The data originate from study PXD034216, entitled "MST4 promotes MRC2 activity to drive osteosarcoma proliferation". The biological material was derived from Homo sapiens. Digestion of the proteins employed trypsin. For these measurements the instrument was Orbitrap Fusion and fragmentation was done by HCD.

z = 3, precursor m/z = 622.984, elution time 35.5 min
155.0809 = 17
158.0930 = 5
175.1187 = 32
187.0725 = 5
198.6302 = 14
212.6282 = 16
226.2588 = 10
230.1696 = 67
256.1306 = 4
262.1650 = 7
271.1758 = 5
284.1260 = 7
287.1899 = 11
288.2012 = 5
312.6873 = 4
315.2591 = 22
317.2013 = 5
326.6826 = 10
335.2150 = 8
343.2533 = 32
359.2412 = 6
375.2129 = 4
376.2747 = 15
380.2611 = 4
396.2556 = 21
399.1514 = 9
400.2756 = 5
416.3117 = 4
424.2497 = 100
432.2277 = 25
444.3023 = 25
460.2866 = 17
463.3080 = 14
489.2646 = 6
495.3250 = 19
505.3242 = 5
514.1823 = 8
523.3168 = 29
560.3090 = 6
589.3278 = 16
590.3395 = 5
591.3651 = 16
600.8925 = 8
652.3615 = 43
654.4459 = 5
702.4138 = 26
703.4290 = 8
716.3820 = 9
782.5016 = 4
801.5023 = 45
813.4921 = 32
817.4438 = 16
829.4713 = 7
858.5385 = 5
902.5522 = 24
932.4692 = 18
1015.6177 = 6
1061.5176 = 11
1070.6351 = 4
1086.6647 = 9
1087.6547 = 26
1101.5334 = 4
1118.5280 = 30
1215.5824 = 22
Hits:
1. [TMT6plex]-GHVEPGEDDLETALR (confidence 99%)
Elemental formula: C76[13C]4H128N21[15N]O29 | Protein: Bis(5'-nucleosyl)-tetraphosphatase [asymmetrical] (NUDT2, P50583) | Protein positions: 43-57 | Taxon: Homo sapiens | Neutral mass: 1865.930 Da | Residues whose order the peaks leave open: none
Peak annotations: 175.12 y1 +R, 288.20 y2 +L, 359.24 y3 +A, 460.29 y4 +T, 589.33 y5 +E, 702.41 y6 +L, 817.44 y7 +D, 932.47 y8 +D, 1061.52 y9 +E, 1118.53 y10 +G, 1215.58 y11 +P, 287.19 b1 +[TMT6plex]-G, 424.25 b2 +H, 212.63 b2++, 523.32 b3 +V, 262.17 b3++, 652.36 b4 +E, 326.68 b4++, 375.21 b5++ +P, 158.09 y1-NH3, 271.18 y2-NH3, 396.26 a2, 495.33 a3, 155.08 int PG, 187.07 int GE, 284.13 int EPG, 399.15 int PGED, 230.17 cleaved tag